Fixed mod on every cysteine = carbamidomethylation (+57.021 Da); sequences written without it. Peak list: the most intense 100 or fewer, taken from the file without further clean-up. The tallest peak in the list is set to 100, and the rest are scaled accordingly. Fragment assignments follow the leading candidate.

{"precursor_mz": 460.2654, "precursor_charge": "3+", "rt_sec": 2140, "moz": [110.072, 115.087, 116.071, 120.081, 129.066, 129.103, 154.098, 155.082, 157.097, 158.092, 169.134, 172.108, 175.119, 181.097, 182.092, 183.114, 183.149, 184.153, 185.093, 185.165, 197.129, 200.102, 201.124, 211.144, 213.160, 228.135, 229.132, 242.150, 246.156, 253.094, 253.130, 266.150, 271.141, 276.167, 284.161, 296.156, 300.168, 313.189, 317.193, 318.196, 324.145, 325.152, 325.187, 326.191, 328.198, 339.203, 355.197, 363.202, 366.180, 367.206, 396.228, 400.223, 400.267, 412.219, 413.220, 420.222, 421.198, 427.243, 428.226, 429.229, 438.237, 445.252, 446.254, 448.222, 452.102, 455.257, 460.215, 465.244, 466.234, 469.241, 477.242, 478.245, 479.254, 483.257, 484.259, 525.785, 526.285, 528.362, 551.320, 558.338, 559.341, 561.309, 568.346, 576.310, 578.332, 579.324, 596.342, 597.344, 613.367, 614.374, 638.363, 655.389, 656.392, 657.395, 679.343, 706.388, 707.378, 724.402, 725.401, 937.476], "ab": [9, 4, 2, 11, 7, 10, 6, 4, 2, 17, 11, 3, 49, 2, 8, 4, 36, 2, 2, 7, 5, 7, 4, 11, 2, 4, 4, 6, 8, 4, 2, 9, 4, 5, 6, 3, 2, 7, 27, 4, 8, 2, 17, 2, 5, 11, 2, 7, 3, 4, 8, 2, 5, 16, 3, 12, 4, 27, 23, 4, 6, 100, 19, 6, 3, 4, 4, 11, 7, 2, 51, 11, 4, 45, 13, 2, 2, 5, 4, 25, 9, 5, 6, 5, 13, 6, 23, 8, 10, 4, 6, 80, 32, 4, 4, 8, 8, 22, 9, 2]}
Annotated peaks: 445.252 y4 | 655.389 y6 | 175.119 y1 | 483.257 b5 | 183.149 PL-CO internal | 656.392 y6 isotope | 317.193 y3 | 427.243 y4-H2O | 558.338 y5 | 428.226 y4-NH3 | 596.342 b6 | 724.402 b7 | 446.254 y4 isotope | 325.187 PVQ internal | 158.092 y1-NH3 | 412.219 b4 | 578.332 b6-H2O | 484.259 b5 isotope | 211.144 PL internal | 465.244 b5-H2O | 339.203 LQP internal | 169.134 PV-CO internal | 725.401 b7 isotope | 266.150 b3-H2O | 559.341 y5 isotope | 707.378 b7-NH3 | 396.228 PVQA internal | 706.388 b7-H2O | 597.344 b6 isotope | 246.156 y2 | 200.102 QA internal | 466.234 b5-NH3 | 313.189 QAL internal | 568.346 a6 | 638.363 y6-NH3 | 284.161 b3 | 242.150 LQ internal | 197.129 PV internal | 328.198 y6++ | 429.229 y4-NH3 isotope | 657.395 y6 2nd isotope | 229.132 y2-NH3 | 318.196 y3 isotope | 271.141 QAA internal | 228.135 VQ internal | 413.220 b4 isotope | 172.108 QA-CO internal | 157.097 a2 | 185.093 b2 | 184.153 PL-CO internal isotope | 326.191 PVQ internal isotope | 300.168 y3-NH3
Ranking:
  SPVQALQPLQAAR: secure, 99%
Formula: C60H103N19O18 | Calculated monoisotopic mass: 1377.7728 Da | Matched intensity: 74% | Cleavages seen: 11 of 12 | Protein match: Homologous recombination OB-fold protein (HROB, Q8N3J3) | Position in protein: 273-285 | Neutral mass: 1377.774 Da | Stretches of unproven order: S1-P2

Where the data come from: Sample origin: Homo sapiens. Cleaved with trypsin. How were the ions fragmented? By HCD.